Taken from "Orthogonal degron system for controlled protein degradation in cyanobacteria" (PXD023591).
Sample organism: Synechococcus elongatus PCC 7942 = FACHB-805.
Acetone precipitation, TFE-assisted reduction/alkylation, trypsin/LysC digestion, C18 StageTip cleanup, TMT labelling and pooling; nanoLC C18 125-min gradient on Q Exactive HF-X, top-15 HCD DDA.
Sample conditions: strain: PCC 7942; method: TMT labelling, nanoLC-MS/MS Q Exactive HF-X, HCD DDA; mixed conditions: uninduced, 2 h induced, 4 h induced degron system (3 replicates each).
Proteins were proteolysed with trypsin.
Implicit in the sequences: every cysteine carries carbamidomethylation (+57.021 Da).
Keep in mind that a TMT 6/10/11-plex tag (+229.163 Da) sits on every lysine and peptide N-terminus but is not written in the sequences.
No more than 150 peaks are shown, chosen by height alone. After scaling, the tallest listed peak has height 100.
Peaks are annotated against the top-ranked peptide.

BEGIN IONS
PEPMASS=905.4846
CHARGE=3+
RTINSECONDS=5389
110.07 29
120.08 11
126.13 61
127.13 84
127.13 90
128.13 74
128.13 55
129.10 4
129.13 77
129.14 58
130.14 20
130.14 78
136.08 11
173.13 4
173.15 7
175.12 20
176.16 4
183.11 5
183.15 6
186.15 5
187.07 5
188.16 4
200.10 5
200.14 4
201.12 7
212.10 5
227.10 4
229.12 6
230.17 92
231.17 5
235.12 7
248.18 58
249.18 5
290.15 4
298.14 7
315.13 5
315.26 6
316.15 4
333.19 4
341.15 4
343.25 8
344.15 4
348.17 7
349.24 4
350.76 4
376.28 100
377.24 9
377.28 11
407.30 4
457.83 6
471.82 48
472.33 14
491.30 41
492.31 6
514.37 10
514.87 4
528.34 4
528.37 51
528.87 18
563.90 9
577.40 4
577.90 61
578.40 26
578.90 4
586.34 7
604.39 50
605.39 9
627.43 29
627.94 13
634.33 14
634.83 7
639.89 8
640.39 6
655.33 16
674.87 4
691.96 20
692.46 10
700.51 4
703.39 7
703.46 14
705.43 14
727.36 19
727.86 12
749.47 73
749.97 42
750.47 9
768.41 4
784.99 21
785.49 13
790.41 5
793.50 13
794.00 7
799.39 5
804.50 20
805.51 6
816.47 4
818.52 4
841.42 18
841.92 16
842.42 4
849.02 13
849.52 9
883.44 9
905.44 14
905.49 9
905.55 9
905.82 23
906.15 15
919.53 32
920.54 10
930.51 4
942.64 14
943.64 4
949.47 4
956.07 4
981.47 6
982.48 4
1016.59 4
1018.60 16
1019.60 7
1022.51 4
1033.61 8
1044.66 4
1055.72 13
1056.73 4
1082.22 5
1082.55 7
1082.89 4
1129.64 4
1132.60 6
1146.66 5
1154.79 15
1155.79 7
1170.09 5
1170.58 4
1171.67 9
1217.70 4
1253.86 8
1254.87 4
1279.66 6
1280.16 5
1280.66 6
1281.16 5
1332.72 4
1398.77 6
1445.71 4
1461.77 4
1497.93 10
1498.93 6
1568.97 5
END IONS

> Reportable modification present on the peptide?
No, none.

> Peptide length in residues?
Its length is 19 residues.

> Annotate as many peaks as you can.
376.28 -> y1; 491.30 -> y2; 604.39 -> y3; 705.43 -> y4; 818.52 -> y5; 1033.61 -> y7; 377.24 -> b1; 655.33 -> b3; 768.41 -> b4; 883.44 -> b5; 634.33 -> b8++; 727.36 -> b10++; 841.42 -> b12++; 1170.09 -> b18++; 1016.59 -> y7-NH3; 1022.51 -> b6-NH3; 349.24 -> a1; 344.15 -> int DLD; 120.08 -> immonium F; 136.08 -> immonium Y; 230.17 -> tag ion; 126.13 -> tag reporter; 127.13 -> tag reporter; 127.13 -> tag reporter; 128.13 -> tag reporter; 128.13 -> tag reporter; 129.13 -> tag reporter; 129.14 -> tag reporter; 130.14 -> tag reporter; 130.14 -> tag reporter; 231.17 -> tag ion isotope; 377.28 -> y1 isotope; 492.31 -> y2 isotope; 605.39 -> y3 isotope; 634.83 -> b8++ isotope; 727.86 -> b10++ isotope; 841.92 -> b12++ isotope; 842.42 -> b12++ 2nd isotope; 1170.58 -> b18++ isotope

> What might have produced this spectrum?
  FYDLDRLDADLDQSLTLDK (prob. 99%)
Another precursor seems to contribute: LKLEIVVEDAQVDTVIDK/3 at m/z 905.54, with 700.51 -> b2; 703.46 -> y4; 804.50 -> y5; 919.53 -> y6; 942.64 -> b4; 1018.60 -> y7; 1055.72 -> b5; 1146.66 -> y8; 1154.79 -> b6; 1217.70 -> y9; 1253.86 -> b7; 1332.72 -> y10; 1461.77 -> y11; 1497.93 -> b9; 1568.97 -> b10